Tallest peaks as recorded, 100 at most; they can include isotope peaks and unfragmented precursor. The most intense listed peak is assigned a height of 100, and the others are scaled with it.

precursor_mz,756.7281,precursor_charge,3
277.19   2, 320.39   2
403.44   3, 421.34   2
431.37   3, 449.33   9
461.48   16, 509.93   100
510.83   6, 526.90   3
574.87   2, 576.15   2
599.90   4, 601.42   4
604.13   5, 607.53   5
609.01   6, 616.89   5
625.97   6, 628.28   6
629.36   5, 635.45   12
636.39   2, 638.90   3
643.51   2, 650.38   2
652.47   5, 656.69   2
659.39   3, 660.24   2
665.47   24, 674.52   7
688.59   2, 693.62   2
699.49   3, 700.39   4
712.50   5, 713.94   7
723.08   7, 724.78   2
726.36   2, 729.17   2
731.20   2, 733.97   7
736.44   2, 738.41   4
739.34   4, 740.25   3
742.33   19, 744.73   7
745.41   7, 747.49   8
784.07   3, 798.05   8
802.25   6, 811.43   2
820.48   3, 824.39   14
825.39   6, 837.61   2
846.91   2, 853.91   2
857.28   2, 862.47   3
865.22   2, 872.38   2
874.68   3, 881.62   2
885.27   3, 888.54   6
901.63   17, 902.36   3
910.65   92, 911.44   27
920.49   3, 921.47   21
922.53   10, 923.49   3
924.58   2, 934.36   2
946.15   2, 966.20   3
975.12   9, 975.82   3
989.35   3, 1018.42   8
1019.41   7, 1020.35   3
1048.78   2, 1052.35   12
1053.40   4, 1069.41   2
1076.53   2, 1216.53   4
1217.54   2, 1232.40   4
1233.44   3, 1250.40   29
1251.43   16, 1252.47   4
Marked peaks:
m/z 628.28: y6
m/z 824.39: y8
m/z 921.47: y9
m/z 461.48: y9++
m/z 1018.42: y10
m/z 509.93: y10++
m/z 1216.53: y12
m/z 910.65: y18++
m/z 975.12: y19++
m/z 449.33: b4
m/z 731.20: b7
m/z 802.25: b8
m/z 1052.35: b10
m/z 1250.40: b12
m/z 901.63: y18-H2O++
m/z 665.47: y13++ or b13-H2O++
m/z 825.39: y8 M+1
m/z 922.53: y9 M+1
m/z 1053.40: b10 M+1
m/z 1217.54: y12 M+1
m/z 1251.43: b12 M+1
Putative IDs:
- N[Deamidated]GFEPQGAHLPTPPPVPEAIAK, probability 0.95
Calculated monoisotopic mass: 2267.1586 Da; Error: +1.7 ppm; Share of listed intensity explained: 56%; Cleavages seen: 9 of 21; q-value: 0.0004; Source protein: Cuticular protein (BEMITA_LOCUS6317, A0A9P0C9G8); Neutral mass: 2267.162 Da

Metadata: The sample was taken from Bemisia tabaci. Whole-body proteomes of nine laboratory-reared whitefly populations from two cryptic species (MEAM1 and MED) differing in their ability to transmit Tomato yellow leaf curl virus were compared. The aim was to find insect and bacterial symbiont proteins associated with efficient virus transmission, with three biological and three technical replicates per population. The sample: material: whole adult insects; medium: cotton seedlings. The peptides result from digestion with trypsin. Acquired on LTQ Orbitrap Velos. Expect fragment mass errors of up to 0.5 m/z.